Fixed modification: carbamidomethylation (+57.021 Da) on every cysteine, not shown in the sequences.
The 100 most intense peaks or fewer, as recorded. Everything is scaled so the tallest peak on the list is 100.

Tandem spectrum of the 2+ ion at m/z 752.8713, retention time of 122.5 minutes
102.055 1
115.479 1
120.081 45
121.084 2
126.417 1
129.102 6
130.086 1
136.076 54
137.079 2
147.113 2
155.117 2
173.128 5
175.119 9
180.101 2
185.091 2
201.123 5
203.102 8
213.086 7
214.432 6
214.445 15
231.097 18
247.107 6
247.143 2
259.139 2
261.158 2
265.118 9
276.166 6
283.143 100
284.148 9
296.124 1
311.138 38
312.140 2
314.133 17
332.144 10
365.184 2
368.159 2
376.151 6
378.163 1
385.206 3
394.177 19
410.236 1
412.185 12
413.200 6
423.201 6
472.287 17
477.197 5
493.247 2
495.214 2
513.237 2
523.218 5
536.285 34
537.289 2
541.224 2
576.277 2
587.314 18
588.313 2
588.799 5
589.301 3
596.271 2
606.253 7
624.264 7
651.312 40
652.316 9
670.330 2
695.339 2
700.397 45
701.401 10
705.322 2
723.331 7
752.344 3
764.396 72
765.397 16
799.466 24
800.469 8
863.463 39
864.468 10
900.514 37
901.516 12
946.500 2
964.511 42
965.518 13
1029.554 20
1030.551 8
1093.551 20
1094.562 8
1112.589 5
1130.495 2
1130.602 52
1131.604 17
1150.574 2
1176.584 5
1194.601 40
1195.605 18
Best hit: FYTETVLDLM(ox)TR (prob. 0.99)
Modifications: oxidation on M10 | Molecular formula: C67H105N15O22S | Calculated mass: 1503.7279 Da | Bonds covered: 10 of 11
Peak assignments:
y1 175.119
y2 276.166
y3 423.201
y4 536.285
y5 651.312
y6 764.396
y7 863.463
y8 964.511
y9 1093.551
y10 1194.601
b2 311.138
b3 412.185
b4 541.224
y2-NH3 259.139
y4-CH4SO 472.287
y5-CH4SO 587.314
y6-CH4SO 700.397
y7-CH4SO 799.466
y8-CH4SO 900.514
y8-H2O 946.500
y9-CH4SO 1029.554
y10-CH4SO 1130.602
y10-H2O 1176.584
y10-H2O²⁺ 588.799
y11-H2O²⁺ 670.330
b3-H2O 394.177
b4-H2O 523.218
b5-H2O 624.264
b6-H2O 723.331
a2 283.143
a4 513.237
TV-CO internal 173.128
TV internal 201.123
TE-CO internal 203.102
TE-H2O internal 213.086
TE internal 231.097
YT-H2O internal 247.107
YT internal 265.118
TET-H2O internal 314.133
TET internal 332.144
DLM(ox) internal 376.151
DLM(ox)T internal 477.197
immonium E 102.055
immonium F 120.081
immonium Y 136.076
immonium F isotope 121.084
immonium Y isotope 137.079
a2 isotope 284.148
b2 isotope 312.140
y4 isotope 537.289
y5-CH4SO isotope 588.313
y10-H2O²⁺ isotope 589.301
y5 isotope 652.316
y6-CH4SO isotope 701.401
y6 isotope 765.397
y7-CH4SO isotope 800.469
y7 isotope 864.468
y8-CH4SO isotope 901.516
y8 isotope 965.518
y9-CH4SO isotope 1030.551
y9 isotope 1094.562
y10-CH4SO isotope 1131.604
y10 isotope 1195.605

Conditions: The sample originates from Nautilia sp. PV-1. Cells lysed in Laemmli buffer with sonication and urea, SDS-PAGE gel bands trypsin-digested, peptides desalted on a precolumn and separated on a 75 µm nano column; label-free spectral counting on Q Exactive HF with nanoelectrospray. Recorded for this sample: strain: PV-1; material: cells; genome: NZ_CP026530. Enzyme used for proteolysis: trypsin. The instrument in this experiment was Q Exactive HF.